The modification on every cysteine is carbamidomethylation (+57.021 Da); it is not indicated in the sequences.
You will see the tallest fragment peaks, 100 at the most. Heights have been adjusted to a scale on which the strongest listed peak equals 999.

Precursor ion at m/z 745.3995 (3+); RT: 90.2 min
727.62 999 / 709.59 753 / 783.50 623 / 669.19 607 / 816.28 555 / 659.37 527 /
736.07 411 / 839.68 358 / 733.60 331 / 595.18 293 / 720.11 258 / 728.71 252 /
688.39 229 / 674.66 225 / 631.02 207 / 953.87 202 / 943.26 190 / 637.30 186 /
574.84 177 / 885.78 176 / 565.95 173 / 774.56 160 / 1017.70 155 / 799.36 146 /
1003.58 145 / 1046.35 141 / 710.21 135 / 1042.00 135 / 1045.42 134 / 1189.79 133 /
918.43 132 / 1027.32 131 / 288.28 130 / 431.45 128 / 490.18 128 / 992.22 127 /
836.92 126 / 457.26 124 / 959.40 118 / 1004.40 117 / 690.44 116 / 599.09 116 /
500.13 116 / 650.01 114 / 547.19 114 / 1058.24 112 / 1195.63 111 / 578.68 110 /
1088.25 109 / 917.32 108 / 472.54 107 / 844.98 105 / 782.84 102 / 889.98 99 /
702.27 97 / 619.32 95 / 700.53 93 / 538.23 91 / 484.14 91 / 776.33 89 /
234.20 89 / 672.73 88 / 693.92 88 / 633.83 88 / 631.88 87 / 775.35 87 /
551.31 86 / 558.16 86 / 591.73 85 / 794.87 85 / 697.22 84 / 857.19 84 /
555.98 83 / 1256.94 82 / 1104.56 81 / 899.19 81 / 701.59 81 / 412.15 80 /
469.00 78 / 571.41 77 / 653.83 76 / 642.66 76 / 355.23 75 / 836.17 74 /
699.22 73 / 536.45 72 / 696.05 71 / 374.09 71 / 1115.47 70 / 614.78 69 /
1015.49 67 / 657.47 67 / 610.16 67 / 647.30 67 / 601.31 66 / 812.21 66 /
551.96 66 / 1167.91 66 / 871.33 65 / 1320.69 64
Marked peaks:
637.30  y5
595.18  y10^2
659.37  y11^2 +Q
709.59  y12^2 +T
783.50  y13^2 +F
839.68  y14^2 +L
953.87  y16^2 +EV
1003.58  y17^2 +V
457.26  b4
555.98  b5 +V
669.19  b6 +L
816.28  b7 +F
917.32  b8 +T
1045.42  b9 +Q
799.36  b14^2
Rank 1: DIVEVLFTQPNVELNQQNK[+6.0201]
P(correct): 99%
PTMs: a heavy SILAC label on K19
Calculated monoisotopic mass: 2233.1686 Da
Precursor error: +3.6 ppm
Matched intensity: 31%
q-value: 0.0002
Protein's organism: Mus musculus
Measured neutral mass: 2233.177 Da
Residues the ladder does not order: D1-I2, P10-L14, N15-K19

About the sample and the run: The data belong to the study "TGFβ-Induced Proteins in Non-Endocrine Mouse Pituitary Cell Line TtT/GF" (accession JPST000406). This one is from Mus musculus. Sample details: strain: TtT/GF; material: cultured cells; silac mix: vehicle (light) and SB431542 TGFβ receptor I inhibitor (heavy); fraction: fraction 1. Digestion enzyme: trypsin. MS used: LTQ Orbitrap. MS2 resolution: low (0.5 m/z tolerance).